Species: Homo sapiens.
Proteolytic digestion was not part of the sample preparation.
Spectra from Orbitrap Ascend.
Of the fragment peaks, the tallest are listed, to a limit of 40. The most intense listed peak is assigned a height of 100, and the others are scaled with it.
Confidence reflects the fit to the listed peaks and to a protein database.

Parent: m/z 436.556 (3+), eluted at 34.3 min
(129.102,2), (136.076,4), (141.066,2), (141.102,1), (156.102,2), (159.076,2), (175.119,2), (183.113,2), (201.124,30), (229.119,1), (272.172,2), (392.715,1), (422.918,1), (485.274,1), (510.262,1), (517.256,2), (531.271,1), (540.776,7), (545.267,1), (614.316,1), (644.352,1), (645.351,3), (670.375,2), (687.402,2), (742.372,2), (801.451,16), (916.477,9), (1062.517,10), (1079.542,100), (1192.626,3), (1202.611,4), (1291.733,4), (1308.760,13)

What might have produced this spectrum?
DIYDRKNMPR
Match confidence: 99%

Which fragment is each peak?
ion	m/z
imm Y	136.076
y1	175.119
a2	201.124
b2	229.119
y2	272.172
y6-NH3 2+	392.715
y4	517.256
y8-H2O 2+	531.271
y5	645.351
y6	801.451
y7	916.477
y8-NH3	1062.517
y8	1079.542
y9	1192.626